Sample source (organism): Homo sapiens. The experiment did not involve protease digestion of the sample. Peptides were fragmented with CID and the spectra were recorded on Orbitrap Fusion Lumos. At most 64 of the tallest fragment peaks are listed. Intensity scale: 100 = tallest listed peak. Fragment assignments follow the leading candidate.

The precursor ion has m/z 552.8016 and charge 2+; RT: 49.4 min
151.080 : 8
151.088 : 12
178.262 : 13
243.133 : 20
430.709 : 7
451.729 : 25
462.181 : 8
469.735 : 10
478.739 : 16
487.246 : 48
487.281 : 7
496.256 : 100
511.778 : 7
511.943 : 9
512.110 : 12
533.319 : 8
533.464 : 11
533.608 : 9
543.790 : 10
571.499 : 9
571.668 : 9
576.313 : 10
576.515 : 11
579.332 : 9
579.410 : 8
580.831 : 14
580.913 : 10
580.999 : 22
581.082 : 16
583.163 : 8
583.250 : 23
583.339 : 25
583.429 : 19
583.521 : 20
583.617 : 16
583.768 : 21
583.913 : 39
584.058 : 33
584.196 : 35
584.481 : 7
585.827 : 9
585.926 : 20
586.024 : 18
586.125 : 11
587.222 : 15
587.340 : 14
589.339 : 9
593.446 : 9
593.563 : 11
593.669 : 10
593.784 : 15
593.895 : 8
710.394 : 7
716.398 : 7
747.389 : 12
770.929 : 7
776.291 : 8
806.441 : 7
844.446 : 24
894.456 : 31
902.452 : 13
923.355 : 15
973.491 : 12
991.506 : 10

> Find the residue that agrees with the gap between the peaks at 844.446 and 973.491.
Gap: 129.045 | Match: glutamate (E) | Residue mass: 129.043

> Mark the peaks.
243.133  y2-18
478.739  b8-17^2
487.246  b8^2
496.256  y8^2
543.790  parent-18^2
716.398  b6
747.389  y6
844.446  b7
894.456  y7
973.491  b8
991.506  y8

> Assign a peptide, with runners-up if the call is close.
LPFKETQEL 0.99

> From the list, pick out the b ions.
b6, b7 and b8.